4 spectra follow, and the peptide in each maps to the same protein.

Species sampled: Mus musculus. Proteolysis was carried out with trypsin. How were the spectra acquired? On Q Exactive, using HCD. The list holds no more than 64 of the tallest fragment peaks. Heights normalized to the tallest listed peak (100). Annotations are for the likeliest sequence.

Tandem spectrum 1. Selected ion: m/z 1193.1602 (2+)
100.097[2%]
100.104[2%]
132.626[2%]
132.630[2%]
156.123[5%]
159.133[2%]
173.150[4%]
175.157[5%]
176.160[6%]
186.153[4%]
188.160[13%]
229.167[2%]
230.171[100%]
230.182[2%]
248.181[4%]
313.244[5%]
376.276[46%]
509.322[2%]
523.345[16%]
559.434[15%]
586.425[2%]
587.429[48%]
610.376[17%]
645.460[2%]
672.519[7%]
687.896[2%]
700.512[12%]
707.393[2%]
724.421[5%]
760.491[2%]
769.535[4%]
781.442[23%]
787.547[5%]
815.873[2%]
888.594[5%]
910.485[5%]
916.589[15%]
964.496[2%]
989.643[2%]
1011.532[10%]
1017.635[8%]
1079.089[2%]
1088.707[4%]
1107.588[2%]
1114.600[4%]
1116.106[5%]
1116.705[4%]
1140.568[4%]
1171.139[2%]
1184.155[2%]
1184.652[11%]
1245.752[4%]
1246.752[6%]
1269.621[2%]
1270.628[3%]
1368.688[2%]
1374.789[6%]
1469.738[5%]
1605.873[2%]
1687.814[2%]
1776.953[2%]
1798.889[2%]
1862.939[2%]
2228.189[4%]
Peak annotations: y1 at 376.276 | y2 at 523.345 | y3 at 610.376 | y4 at 724.421 | y5 at 781.442 | y6 at 910.485 | y7 at 1011.532 | y8 at 1140.568 | y9 at 1269.621 | y10 at 1368.688 | y11 at 1469.738 | y14 at 1798.889 | b1 at 587.429 | b2 at 700.512 | b3 at 787.547 | b4 at 916.589 | b5 at 1017.635 | b6 at 1116.705 | b7 at 1245.752 | b8 at 1374.789 | b8++ at 687.896 | y4-NH3 at 707.393 | b3-H2O at 769.535 | a1 at 559.434 | a2 at 672.519 | a4 at 888.594 | a5 at 989.643 | a6 at 1088.707 | precursor-H2O++ at 1184.155 | precursor-NH3++ at 1184.652 | intact tag at 230.171
Rank 1: [TMT6plex]-K[TMT6plex]LSETVEETEGNSFK[TMT6plex]
Match confidence: firm, 99%

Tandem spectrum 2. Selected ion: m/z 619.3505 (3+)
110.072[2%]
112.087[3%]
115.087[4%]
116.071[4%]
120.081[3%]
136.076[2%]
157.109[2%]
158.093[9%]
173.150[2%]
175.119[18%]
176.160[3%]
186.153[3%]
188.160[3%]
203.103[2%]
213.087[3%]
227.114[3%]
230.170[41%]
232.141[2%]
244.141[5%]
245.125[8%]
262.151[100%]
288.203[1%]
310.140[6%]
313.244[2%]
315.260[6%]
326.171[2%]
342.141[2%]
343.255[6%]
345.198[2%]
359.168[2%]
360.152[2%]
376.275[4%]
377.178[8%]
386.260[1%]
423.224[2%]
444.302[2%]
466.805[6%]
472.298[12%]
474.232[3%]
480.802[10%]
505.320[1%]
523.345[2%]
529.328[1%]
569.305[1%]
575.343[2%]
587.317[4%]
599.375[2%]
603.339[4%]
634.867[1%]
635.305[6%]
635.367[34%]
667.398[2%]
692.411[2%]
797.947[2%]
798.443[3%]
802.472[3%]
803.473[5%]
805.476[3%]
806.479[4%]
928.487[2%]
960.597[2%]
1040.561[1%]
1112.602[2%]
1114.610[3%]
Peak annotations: y1 at 175.119 | y2 at 262.151 | y3 at 377.178 | y4 at 474.232 | y5 at 587.317 | b1 at 343.255 | b2 at 472.298 | b3 at 603.339 | b4 at 960.597 | b4++ at 480.802 | b5++ at 529.328 | b7++ at 635.367 | b10++ at 797.947 | y1-H2O at 157.109 | y1-NH3 at 158.093 | y2-H2O at 244.141 | y2-NH3 at 245.125 | y3-H2O at 359.168 | y3-NH3 at 360.152 | y5-H2O at 569.305 | a1 at 315.260 | a2 at 444.302 | a3 at 575.343 | int(PD) at 213.087 | int(PPD) at 310.140 | int(PDI) at 326.171 | int(PPDI) at 423.224 | int(PPDIPD) at 635.305 | int(K[TMT6plex]PPD) at 667.398 | immonium R-NH3 at 112.087 | intact tag at 230.170
Rank 1: [TMT6plex]-LEMK[TMT6plex]PPDIPDSR
Match confidence: firm, 99%

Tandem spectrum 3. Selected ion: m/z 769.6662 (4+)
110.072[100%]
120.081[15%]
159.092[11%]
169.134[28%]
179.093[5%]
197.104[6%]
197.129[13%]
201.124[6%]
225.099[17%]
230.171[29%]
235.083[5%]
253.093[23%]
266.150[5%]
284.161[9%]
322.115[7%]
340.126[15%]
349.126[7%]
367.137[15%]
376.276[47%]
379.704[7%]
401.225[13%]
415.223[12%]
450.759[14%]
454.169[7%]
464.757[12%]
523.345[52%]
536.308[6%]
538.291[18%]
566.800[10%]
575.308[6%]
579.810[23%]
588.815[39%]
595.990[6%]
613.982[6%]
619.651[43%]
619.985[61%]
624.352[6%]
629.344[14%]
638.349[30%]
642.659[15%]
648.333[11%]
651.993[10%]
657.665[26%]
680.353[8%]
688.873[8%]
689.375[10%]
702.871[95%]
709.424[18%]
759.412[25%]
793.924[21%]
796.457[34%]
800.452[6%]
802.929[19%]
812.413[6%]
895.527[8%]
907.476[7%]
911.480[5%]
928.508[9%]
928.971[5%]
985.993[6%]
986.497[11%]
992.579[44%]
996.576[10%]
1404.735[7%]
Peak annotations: y1 at 376.276 | y2 at 523.345 | y3 at 709.424 | y4 at 796.457 | y5 at 895.527 | y6 at 992.579 | b4++ at 379.704 | b5++ at 415.223 | b6 at 928.508 | b6++ at 464.757 | b7++ at 538.291 | b8++ at 588.815 | b9++ at 638.349 | b10 at 1404.735 | b10++ at 702.871 | b11++ at 759.412 | b12++ at 802.929 | b14++ at 928.971 | b14+++ at 619.651 | b15++ at 985.993 | b15+++ at 657.665 | b5-NH3 at 812.413 | b6-NH3 at 911.480 | b8-H2O++ at 579.810 | b9-H2O++ at 629.344 | b12-H2O++ at 793.924 | int(PV-CO) at 169.134 | int(SH-CO) at 197.104 | int(PV) at 197.129 | int(TV) at 201.124 | int(SH) at 225.099 | int(HD) at 253.093 | int(PVS-H2O) at 266.150 | int(PVS) at 284.161 | int(SHD-H2O) at 322.115 | int(SHD) at 340.126 | int(HDN) at 367.137 | int(SHDN) at 454.169 | immonium H at 110.072 | immonium F at 120.081 | immonium W at 159.092 | intact tag at 230.171 | b14+++ M+1 at 619.985 | b15++ M+1 at 986.497
Rank 1: [TMT6plex]-ERENAVFTVELSHDNIPVSWFK[TMT6plex]
Match confidence: firm, 99%

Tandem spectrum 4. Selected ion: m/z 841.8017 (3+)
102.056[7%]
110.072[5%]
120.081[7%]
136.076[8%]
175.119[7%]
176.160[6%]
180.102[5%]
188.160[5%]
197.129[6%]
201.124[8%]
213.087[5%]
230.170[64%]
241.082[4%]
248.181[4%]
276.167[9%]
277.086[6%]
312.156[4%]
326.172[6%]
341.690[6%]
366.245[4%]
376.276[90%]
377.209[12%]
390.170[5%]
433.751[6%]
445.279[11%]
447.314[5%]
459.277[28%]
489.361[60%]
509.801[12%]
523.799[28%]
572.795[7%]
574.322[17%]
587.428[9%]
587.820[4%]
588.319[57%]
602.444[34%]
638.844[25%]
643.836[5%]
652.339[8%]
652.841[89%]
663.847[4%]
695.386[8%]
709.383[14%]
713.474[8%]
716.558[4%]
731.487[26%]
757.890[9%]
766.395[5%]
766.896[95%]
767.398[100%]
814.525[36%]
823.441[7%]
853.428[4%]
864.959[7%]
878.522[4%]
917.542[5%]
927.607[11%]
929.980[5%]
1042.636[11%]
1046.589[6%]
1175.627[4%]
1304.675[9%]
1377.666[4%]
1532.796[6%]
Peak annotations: y1 at 376.276 | y2 at 489.361 | y3 at 602.444 | y5 at 878.522 | b1 at 587.428 | b3 at 731.487 | b3++ at 366.245 | b5 at 917.542 | b5++ at 459.277 | b6 at 1046.589 | b6++ at 523.799 | b7 at 1175.627 | b7++ at 588.319 | b8 at 1304.675 | b8++ at 652.841 | b9++ at 709.383 | b10 at 1532.796 | b10++ at 766.896 | b11++ at 823.441 | y5-CH4SO at 814.525 | y6-CH4SO at 927.607 | y7-CH4SO at 1042.636 | b3-H2O at 713.474 | b8-H2O++ at 643.836 | b10-H2O++ at 757.890 | int(M[Oxidation]E) at 277.086 | int(IM[Oxidation]E) at 390.170 | immonium E at 102.056 | intact tag at 230.170 | b10++ M+1 at 767.398
Rank 1: [TMT6plex]-K[TMT6plex]GSGEEEEIDIM[Oxidation]ELLK[TMT6plex]
Match confidence: firm, 99%

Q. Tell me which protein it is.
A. Titin (Ttn, A2ASS6).